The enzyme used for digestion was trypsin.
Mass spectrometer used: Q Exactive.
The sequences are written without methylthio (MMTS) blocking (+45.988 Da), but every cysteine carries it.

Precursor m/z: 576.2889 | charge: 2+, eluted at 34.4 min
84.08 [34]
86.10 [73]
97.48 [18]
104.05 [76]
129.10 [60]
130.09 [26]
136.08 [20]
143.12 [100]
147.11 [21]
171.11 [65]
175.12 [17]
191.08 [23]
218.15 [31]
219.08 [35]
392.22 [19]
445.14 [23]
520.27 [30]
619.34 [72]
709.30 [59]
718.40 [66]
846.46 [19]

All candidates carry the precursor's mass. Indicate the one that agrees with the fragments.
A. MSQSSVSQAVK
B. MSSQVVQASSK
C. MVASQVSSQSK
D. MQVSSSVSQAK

MSSQVVQASSK, labeled B. The b and y ion matches total 3 for A, 7 for B, 1 for C and 3 for D.

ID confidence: very high
Peak assignments:
84.08 K-NH3 immonium
104.05 M immonium
129.10 y(1)-H2O
130.09 y(1)-NH3
147.11 y(1)
191.08 a(2)
219.08 b(2)
392.22 y(4)
520.27 y(5)
619.34 y(6)
718.40 y(7)
846.46 y(8)